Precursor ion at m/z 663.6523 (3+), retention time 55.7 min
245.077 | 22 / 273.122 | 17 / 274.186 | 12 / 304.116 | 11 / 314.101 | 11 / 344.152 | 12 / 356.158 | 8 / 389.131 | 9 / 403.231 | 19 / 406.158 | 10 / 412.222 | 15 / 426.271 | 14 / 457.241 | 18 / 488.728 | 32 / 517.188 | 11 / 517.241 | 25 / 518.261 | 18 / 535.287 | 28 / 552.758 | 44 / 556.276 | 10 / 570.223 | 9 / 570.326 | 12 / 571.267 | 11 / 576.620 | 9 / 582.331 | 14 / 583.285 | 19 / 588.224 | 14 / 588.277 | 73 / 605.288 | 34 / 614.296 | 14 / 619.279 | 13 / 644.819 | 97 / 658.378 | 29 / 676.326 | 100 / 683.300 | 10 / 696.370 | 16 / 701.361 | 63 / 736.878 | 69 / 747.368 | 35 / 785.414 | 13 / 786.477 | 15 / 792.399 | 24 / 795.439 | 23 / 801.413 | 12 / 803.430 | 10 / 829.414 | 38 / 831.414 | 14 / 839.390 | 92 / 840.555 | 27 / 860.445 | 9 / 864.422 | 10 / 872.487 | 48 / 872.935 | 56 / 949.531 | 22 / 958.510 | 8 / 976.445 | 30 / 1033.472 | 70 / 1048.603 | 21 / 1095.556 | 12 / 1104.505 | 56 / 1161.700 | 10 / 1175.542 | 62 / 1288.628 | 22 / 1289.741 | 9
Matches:
1. DESGQALLAAGHYASDEVR (confidence 99%)
PTMs: none
Formula: C83H129N25O32
Theoretical neutral mass: 1987.9235 Da
Error: +5.8 ppm
Backbone bonds with an ion: 16 of 18
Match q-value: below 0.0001
Protein match: Spectrin alpha chain, non-erythrocytic 1 (SPTAN1, Q13813)
Residues: 421-439
Protein's organism: Homo sapiens
Termini: one end was not made by the enzyme
Residues whose order the peaks leave open: D1-E2, V18-R19
Ion assignments: b2 245.077 | internal SGQ 273.122 | y2 274.186 | a3 304.116 | b3-H2O 314.101 | b4 389.131 | y3 403.231 | internal QALL 426.271 | y8++ 488.728 | b5 517.188 | y9++ 517.241 | y4 518.261 | y10++ 552.758 | b6 588.224 | y11++ 588.277 | y5 605.288 | y12++ 644.819 | y6 676.326 | b7-H2O 683.300 | y13++ 701.361 | y14++ 736.878 | y15-NH3++ 792.399 | y16++ 829.414 | y7 839.390 | y17-NH3++ 864.422 | y17++ 872.935 | y8 976.445 | y9 1033.472 | y10 1104.505 | y11 1175.542 | y12 1288.628

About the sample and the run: The biological material was derived from Homo sapiens. Experimental condition: material: cerebral cortex; clinical group: Alzheimer disease; extract: sarkosyl-insoluble fraction. Protease for the digest: trypsin. MS used: timsTOF Pro.